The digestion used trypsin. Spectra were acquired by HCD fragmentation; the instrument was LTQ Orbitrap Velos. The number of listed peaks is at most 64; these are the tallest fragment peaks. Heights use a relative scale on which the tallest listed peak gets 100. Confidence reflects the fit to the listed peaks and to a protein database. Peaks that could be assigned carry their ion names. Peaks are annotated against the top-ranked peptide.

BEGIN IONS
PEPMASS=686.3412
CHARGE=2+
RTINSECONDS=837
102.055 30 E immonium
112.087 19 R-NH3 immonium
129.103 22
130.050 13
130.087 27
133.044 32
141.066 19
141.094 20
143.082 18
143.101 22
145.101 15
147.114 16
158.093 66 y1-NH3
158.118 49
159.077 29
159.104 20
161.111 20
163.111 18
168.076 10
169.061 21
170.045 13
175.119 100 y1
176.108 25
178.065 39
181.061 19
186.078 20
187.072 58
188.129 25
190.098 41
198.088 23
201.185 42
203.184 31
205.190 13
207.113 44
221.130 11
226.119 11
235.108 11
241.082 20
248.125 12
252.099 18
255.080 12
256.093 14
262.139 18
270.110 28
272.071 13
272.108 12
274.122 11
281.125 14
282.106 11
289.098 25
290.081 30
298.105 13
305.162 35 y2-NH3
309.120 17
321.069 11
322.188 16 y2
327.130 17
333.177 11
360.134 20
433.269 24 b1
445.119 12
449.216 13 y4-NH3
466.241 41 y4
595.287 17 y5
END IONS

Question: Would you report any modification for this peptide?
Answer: Yes. On the peptide: an iTRAQ 8-plex tag on the N-terminus.

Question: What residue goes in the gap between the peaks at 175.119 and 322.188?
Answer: The step is 147.069; phenylalanine (F) has residue mass 147.068 and matches it.

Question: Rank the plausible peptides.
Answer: {"(+304.21)-QGTGEEGSFR": "99%"}

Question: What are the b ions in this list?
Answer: b1.